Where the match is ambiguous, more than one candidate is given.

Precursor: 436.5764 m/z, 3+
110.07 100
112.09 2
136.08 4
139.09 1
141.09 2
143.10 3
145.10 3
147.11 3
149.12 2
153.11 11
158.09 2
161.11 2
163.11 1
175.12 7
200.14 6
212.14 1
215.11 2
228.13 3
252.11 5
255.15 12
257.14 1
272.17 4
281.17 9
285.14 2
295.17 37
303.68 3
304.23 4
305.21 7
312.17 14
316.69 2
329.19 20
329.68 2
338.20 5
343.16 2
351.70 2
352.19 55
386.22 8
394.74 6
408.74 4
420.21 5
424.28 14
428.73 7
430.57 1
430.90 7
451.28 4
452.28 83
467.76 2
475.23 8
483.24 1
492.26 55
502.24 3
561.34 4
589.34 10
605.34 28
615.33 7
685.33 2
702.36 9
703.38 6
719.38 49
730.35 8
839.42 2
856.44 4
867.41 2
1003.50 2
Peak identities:
110.07  imm. H
452.28  b1
352.19  b3^2
492.26  y4
719.38  y6
295.17  b2^2
605.34  y5
329.19  y3
424.28  a1
312.17  y3-NH3
255.15  y2-NH3
589.34  b2
702.36  y6-NH3
475.23  y4-NH3
428.73  y7^2
175.12  y1
430.90  precursor-NH3^3
703.38  b3
200.14  NI-CO internal
252.11  HN internal
420.21  y7-NH3^2
561.34  a2
408.74  b4^2
136.08  imm. Y
272.17  y2
856.44  y7
228.13  NI internal
158.09  y1-NH3
839.42  y7-NH3
112.09  imm. R-NH3
430.57  precursor-H2O^3
Proposed sequence: [iTRAQ8plex]-FHNIYGPR (firm)
Modified residues: an iTRAQ 8-plex tag on the N-terminus | Calculated monoisotopic mass: 1306.7089 Da | Error: -1.2 ppm | Bonds covered: 7 of 7 | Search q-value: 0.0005 | Source protein: NAD-dependent epimerase/dehydratase domain-containing protein (PTTT1_LOCUS29762, A0A8J9TFB8) | Species: Phaeodactylum tricornutum | Observed mass: 1306.707 Da | Order not shown by the fragments: none

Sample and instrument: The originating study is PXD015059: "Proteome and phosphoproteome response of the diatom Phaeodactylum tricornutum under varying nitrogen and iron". The sample was prepared from Phaeodactylum tricornutum. Recorded for this sample: material: cells. Proteolysis: trypsin. Analysis was carried out on LTQ Orbitrap Velos.